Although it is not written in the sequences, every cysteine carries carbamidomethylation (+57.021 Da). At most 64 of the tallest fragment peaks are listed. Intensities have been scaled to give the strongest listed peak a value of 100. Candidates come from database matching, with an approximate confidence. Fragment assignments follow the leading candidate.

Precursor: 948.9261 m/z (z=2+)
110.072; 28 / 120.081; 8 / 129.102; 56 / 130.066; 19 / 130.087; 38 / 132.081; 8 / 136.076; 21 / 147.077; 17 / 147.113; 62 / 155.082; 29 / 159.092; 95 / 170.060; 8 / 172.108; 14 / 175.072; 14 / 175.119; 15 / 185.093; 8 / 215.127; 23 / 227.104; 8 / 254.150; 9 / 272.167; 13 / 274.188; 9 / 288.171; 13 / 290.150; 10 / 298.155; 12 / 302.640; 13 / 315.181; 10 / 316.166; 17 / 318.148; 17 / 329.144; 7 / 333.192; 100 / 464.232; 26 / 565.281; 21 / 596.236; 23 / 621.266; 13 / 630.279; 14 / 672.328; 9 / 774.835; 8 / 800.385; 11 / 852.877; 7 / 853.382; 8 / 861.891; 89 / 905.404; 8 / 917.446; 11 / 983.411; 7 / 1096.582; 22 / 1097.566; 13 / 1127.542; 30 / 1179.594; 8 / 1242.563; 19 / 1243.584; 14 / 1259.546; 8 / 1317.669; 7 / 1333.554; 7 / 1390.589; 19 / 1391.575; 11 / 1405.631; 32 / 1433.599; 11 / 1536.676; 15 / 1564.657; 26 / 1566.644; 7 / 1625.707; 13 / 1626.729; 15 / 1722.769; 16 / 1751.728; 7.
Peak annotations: 147.113 y1; 333.192 y2; 464.232 y3; 565.281 y4; 1127.542 y8; 1242.563 y9; 1405.631 y10; 1625.707 y12; 1722.769 y13; 861.891 y13 2+; 905.404 y14 2+; 175.072 b2; 329.144 b4; 983.411 b9; 1433.599 b12; 1564.657 b13; 129.102 y1-H2O; 130.087 y1-NH3; 315.181 y2-H2O; 316.166 y2-NH3; 852.877 y13-H2O 2+; 853.382 y13-NH3 2+; 147.077 a2; 155.082 internal PG; 185.093 internal SP; 596.236 internal PGYYD; 136.076 imm. Y; 159.092 imm. W
Call: SSPGYYDGRYWTMWK (confidence 0.99)
PTMs: none
Formula: C89H117N21O24S
Precursor mass error: +4.0 ppm
Share of listed intensity explained: 64%
Bond coverage: 12 of 14
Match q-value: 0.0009
Neutral mass: 1895.838 Da
Termini: one end was not made by the enzyme
Residues the ladder does not order: G8-R9, Y10-W11

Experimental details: Sample source (organism): Brachypodium distachyon. Experimental condition: material: leaf; health: healthy; extract: co-immunoprecipitation eluate, in-gel trypsin digest. Proteins were digested with trypsin. Instrument: Q Exactive HF, HCD.